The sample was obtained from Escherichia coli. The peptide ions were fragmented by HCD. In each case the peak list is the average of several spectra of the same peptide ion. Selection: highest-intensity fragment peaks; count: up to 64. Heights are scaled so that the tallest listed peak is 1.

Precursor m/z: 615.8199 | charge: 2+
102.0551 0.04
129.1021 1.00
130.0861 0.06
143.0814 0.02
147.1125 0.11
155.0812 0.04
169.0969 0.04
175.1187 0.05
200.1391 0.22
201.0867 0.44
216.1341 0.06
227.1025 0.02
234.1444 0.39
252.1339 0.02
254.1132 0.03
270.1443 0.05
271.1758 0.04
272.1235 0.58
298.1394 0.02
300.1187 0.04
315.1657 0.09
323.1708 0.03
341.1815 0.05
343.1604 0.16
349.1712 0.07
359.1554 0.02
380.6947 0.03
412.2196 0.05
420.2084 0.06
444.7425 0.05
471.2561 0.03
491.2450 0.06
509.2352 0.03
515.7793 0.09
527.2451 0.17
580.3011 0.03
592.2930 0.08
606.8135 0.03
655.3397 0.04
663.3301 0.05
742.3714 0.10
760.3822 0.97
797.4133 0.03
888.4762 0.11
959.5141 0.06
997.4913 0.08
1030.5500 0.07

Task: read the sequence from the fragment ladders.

From precursor m/z 615.8199 and charge 2+, the neutral mass comes to 1229.625 Da.

y series, C-terminal end first, starting from the mass of water plus a proton (19.018):
y1 147.1125: +128.0947 = K
y2 234.1444: +87.0319 = S
y3 349.1712: +115.0268 = D
y4 420.2084: +71.0372 = A
y5 491.2450: +71.0366 = A
y6 592.2930: +101.0480 = T
y7 663.3301: +71.0371 = A
y8 760.3822: +97.0521 = P
y9 888.4762: +128.0940 = K
y10 959.5141: +71.0379 = A
y11 1030.5500: +71.0359 = A
Between the last y ion and the whole peptide (MH+): 200.08 = a gap that fits A + E (order open)

b ions, from the N-terminus, starting at a proton (1.007):
b2 201.0867: +200.0794 = a gap that fits A + E, or C + P (order open)
b3 272.1235: +71.0368 = A
b4 343.1604: +71.0369 = A
b5 471.2561: +128.0957 = K
b(n) 997.4913: +526.2352 = a gap (residues unknown)
Difference between MH+ less water and the last b ion: 215.13 = a gap that fits K + S (order open)

What the steps support is <gap 200.0794>AAKPATAADSK; they leave the rest open.

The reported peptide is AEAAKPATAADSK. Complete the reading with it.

AE weighs 200.080, for the gap of 200.0794.
Whole peptide: calculated 1229.625 Da, measured 1229.625.

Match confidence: 99%
Fragment assignments: y1-H2O at 129.1021, y8 at 760.3822, b3 at 272.1235, b2 at 201.0867, y2 at 234.1444, int(AK) at 200.1391, int(PATAAD) at 527.2451, b4 at 343.1604, y1 at 147.1125, y9 at 888.4762, y8-H2O at 742.3714, a4 at 315.1657, y11 2+ at 515.7793, b11 at 997.4913, y6 at 592.2930, y3 at 349.1712, y11 at 1030.5500, y4 at 420.2084, y1-NH3 at 130.0861, y10 at 959.5141, y2-H2O at 216.1341, y5 at 491.2450, int(PATAA) at 412.2196, int(PATA) at 341.1815, y9 2+ at 444.7425, int(PAT) at 270.1443, y7 at 663.3301, int(AAK) at 271.1758, imm E at 102.0551, int(PA) at 169.0969, b5 at 471.2561, y12 2+ at 580.3011, parent-H2O 2+ at 606.8135, b3-H2O at 254.1132, y8 2+ at 380.6947, int(PAT-H2O) at 252.1339, int(AA) at 143.0814, int(TAAD) at 359.1554